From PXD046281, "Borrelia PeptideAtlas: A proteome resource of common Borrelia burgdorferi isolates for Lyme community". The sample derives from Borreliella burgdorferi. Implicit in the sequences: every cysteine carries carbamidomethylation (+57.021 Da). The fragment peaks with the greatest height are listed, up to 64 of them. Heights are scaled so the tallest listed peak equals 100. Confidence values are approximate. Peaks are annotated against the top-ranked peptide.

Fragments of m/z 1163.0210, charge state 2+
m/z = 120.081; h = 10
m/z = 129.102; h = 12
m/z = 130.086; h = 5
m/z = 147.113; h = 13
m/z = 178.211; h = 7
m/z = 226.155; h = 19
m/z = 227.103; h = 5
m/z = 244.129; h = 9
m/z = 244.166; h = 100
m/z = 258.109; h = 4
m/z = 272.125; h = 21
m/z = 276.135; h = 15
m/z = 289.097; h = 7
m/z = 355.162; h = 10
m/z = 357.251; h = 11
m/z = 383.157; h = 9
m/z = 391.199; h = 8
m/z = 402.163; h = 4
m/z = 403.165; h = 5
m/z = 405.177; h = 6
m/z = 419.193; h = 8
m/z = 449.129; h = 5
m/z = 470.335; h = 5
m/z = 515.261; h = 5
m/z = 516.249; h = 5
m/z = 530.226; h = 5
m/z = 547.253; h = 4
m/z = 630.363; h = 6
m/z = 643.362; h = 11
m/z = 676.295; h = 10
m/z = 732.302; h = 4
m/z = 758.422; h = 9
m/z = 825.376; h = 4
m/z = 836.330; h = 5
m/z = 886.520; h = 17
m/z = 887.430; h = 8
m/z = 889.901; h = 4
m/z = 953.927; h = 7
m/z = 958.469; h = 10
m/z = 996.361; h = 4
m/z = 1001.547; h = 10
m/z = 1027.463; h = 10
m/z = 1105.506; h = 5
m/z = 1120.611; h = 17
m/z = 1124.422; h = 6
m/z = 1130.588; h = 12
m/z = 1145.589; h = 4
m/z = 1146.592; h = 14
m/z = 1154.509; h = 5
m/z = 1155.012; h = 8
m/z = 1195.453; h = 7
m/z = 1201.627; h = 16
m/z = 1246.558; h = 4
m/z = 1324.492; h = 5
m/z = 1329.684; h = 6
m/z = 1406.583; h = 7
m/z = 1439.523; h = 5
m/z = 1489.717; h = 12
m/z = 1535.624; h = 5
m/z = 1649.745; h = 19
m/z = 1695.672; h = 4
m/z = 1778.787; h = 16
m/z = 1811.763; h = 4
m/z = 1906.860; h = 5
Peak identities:
* 147.11 = y1 +K
* 244.17 = y2 +P
* 357.25 = y3 +L
* 470.34 = y4 +L
* 630.36 = y5 +C
* 758.42 = y7 +GA
* 886.52 = y8 +K
* 1001.55 = y9 +D
* 1130.59 = y10 +E
* 1201.63 = y11 +A
* 1329.68 = y12 +Q
* 1489.72 = y13 +C
* 1649.75 = y14 +C
* 825.38 = y14++
* 1778.79 = y15 +E
* 889.90 = y15++
* 1906.86 = y16 +Q
* 953.93 = y16++
* 1027.46 = y17++ +F
* 1105.51 = y19++ +GV
* 272.13 = b3 +N(+0.98)GV
* 419.19 = b4 +F
* 547.25 = b5 +Q
* 676.30 = b6 +E
* 836.33 = b7 +C
* 996.36 = b8 +C
* 1124.42 = b9 +Q
* 1195.45 = b10 +A
* 1324.49 = b11 +E
* 1439.52 = b12 +D
* 1695.67 = b15 +KGA
* 129.10 = y1-H2O
* 130.09 = y1-NH3
* 226.16 = y2-H2O
* 402.16 = b4-NH3
* 530.23 = b5-NH3
* 244.13 = a3
* 391.20 = a4
* 1154.51 = parent-NH3++
* 258.11 = int. QE
* 276.14 = int. FQ
* 289.10 = int. CQ
* 405.18 = int. FQE
* 449.13 = int. CCQ
* 120.08 = Imm-F
* 1155.01 = parent-NH3++ 13C
What it could be:
* N(+0.98)GVFQECCQAEDKGACLLPK 99%
Chemical formula: C96H153N27O34S3
Intensity explained: 79%
Measured neutral mass: 2324.027 Da
Residues the ladder does not order: G2-V3, G14-A15